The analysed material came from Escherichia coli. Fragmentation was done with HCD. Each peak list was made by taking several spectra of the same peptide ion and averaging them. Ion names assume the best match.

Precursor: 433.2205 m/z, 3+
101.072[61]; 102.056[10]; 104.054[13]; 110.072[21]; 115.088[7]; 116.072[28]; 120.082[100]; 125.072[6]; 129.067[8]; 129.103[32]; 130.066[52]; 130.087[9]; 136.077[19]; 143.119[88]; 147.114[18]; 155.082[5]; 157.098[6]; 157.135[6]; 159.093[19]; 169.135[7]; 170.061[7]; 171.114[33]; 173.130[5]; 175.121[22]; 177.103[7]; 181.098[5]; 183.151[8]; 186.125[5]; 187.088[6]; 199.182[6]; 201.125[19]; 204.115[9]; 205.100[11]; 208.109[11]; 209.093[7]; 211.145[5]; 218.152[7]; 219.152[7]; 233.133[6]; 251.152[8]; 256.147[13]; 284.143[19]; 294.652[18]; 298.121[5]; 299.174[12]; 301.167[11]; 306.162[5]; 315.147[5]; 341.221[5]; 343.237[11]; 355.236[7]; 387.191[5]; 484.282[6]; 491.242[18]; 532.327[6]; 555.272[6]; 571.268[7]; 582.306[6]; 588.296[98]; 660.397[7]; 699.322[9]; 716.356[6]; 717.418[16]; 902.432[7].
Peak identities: y1 at 175.121 | y2 at 306.162 | y4 at 491.242 | y5 at 588.296 | y5^2 at 294.652 | y6 at 716.356 | y7 at 902.432 | b2 at 171.114 | b3 at 299.174 | b5 at 582.306 | y5-NH3 at 571.268 | y6-NH3 at 699.322 | a2 at 143.119 | Q immonium at 101.072 | M immonium at 104.054 | W immonium at 159.093
Peptide: GIQPWQPGQMR
Confidence: confident
Mods: none
Theoretical neutral mass: 1296.6397 Da
Explained intensity: 42%
Residues the ladder does not order: G1-I2, G8-Q9